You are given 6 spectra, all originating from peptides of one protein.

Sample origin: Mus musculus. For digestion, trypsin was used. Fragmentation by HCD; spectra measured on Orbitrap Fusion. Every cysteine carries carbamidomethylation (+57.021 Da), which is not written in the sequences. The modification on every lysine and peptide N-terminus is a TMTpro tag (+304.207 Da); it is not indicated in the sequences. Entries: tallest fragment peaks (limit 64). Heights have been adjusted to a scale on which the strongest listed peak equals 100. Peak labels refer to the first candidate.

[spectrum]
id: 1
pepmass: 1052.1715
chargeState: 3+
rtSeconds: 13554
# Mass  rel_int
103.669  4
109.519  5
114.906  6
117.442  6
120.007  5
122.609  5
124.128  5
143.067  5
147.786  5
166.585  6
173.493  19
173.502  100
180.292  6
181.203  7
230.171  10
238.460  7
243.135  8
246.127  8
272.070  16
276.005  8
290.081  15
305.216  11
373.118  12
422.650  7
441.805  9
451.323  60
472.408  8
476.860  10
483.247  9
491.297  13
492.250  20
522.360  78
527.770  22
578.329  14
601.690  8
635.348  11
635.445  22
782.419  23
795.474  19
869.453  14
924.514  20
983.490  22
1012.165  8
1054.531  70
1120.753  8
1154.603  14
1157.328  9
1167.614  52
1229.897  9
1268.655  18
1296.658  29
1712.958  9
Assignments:
451.32,y1
522.36,y2
635.45,y3
795.47,y4
924.51,y5
1154.60,y7
1268.66,y8
491.30,b1
578.33,b2
635.35,b3
782.42,b4
869.45,b5
983.49,b7
1054.53,b8
1167.61,b9
1296.66,b10
243.14,int. IE
272.07,int. EC-H2O
290.08,int. EC
305.22,intact tag
Candidate sequences:
- WSGFSGGAIECETAENTEECIAK - 99%

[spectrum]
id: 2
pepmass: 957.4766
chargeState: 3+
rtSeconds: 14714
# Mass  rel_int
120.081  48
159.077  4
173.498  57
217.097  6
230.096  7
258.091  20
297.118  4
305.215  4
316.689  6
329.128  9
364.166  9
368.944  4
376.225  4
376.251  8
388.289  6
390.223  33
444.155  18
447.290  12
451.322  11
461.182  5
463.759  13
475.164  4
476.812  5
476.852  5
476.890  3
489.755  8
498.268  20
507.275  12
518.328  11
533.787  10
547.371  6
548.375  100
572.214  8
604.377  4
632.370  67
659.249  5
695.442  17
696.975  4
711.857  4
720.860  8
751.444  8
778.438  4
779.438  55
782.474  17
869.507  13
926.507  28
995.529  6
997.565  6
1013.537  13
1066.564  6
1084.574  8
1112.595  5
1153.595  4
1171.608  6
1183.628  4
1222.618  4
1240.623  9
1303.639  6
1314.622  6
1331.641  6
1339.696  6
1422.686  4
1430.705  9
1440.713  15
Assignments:
451.32,y1
548.38,y2
695.44,y3
782.47,y4
869.51,y5
997.57,y6
1112.60,y7
1183.63,y8
1440.71,y10
720.86,y10^2
376.25,b1
447.29,b2
518.33,b3
632.37,b4
779.44,b5
926.51,b6
1013.54,b7
1084.57,b8
1171.61,b9
1331.64,b10
1430.71,b11
711.86,y10-H2O^2
995.53,b7-H2O
1066.56,b8-H2O
1153.60,b9-H2O
1314.62,b10-NH3
604.38,a4
751.44,a5
1303.64,a10
159.08,int. SA
230.10,int. PC-CO
258.09,int. PC
329.13,int. PCA
444.16,int. PCAD
475.16,int. CADQ
572.21,int. PCADQ
659.25,int. PCADQS
120.08,imm. F
305.22,intact tag
Candidate sequences:
- AAANFFSASCVPCADQSSFPK - 99%

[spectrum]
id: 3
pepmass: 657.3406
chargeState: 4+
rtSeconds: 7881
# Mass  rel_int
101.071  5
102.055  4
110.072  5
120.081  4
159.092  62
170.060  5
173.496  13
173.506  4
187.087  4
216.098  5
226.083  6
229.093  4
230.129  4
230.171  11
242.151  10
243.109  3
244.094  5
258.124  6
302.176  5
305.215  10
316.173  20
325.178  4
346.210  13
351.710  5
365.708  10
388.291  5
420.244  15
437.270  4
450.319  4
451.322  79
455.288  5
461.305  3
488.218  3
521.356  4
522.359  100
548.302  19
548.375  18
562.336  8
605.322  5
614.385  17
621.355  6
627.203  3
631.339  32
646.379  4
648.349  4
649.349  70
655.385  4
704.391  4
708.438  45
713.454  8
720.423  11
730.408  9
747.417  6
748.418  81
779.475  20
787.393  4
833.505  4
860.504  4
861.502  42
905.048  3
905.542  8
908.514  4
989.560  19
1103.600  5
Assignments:
451.32,y1
522.36,y2
708.44,y3
779.48,y4
908.51,y5
420.24,b1
548.30,b2
649.35,b3
748.42,b4
861.50,b5
989.56,b6
1103.60,b7
346.21,y3-NH3^2
631.34,b3-H2O
730.41,b4-H2O
621.36,a3
720.42,a4
833.51,a5
216.10,int. NT
226.08,int. NE-H2O
229.09,int. NN
230.13,int. AW-CO
242.15,int. IQ
243.11,int. QN
244.09,int. NE
258.12,int. AW
101.07,imm. Q
102.06,imm. E
159.09,imm. W
305.22,intact tag
Candidate sequences:
- DQTVIQNTDGNNNEAWAK - 99%

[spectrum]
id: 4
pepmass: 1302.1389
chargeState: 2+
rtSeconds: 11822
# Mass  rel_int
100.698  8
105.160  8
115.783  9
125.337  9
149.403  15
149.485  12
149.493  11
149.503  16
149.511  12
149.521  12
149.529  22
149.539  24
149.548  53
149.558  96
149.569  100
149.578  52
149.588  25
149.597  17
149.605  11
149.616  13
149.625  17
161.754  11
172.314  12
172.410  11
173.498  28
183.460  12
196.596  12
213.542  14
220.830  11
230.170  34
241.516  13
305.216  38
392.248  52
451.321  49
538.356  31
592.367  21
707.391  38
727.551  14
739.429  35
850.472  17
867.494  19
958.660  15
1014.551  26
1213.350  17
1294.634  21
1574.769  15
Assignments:
451.32,y1
538.36,y2
739.43,y4
867.49,y5
1014.55,y6
392.25,b1
592.37,b3
707.39,b4
850.47,y5-NH3
305.22,intact tag
Candidate sequences:
- SVTDCTSNFCLFQSNSK - 99%

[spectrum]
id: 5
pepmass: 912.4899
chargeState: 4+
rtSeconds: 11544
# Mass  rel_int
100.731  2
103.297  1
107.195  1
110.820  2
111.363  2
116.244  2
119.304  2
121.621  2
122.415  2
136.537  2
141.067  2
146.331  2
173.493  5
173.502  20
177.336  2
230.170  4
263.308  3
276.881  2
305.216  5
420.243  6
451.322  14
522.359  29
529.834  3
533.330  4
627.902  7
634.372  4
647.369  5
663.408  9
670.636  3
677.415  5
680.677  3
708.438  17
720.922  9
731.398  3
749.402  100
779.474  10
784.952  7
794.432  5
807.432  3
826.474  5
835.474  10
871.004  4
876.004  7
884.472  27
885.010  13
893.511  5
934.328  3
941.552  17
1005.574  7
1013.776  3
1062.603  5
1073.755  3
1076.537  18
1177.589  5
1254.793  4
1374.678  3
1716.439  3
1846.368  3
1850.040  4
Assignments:
451.32,y1
522.36,y2
708.44,y3
779.47,y4
647.37,b4
794.43,b5
893.51,b6
663.41,b7^2
720.92,b8^2
784.95,b9^2
835.47,b10^2
885.01,b11^2
941.55,b12^2
1005.57,b13^2
1062.60,b14^2
826.47,b10-H2O^2
876.00,b11-H2O^2
305.22,intact tag
Candidate sequences:
- GDVAFVKDQTVIQNTDGNNNEAWAK - 98%

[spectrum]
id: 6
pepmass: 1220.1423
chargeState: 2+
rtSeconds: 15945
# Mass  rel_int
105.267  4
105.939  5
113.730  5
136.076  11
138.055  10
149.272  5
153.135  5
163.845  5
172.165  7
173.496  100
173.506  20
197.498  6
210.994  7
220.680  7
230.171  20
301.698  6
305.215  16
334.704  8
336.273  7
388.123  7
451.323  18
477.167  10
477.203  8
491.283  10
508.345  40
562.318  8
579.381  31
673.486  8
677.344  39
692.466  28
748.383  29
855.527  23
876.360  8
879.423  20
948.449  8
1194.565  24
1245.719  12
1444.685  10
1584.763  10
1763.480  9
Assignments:
451.32,y1
508.35,y2
579.38,y3
692.47,y4
855.53,y5
1245.72,y9
491.28,b2
562.32,b3
677.34,b4
748.38,b5
879.42,b6
1194.57,b9
1584.76,b13
948.45,b7-H2O
136.08,imm. Y
305.22,intact tag
Candidate sequences:
- GEADAMSLDGGYLYIAGK - 99%

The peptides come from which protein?
Serotransferrin (TF, Q29443, Bos taurus).

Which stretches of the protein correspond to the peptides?
AAANFFSASCVPCADQSSFPK (167-187), WSGFSGGAIECETAENTEECIAK (380-402), GEADAMSLDGGYLYIAGK (406-423), GDVAFVKDQTVIQNTDGNNNEAWAK (554-578), DQTVIQNTDGNNNEAWAK (561-578), SVTDCTSNFCLFQSNSK (637-653).

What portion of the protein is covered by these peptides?
In residues: 104 of 704, or 15%.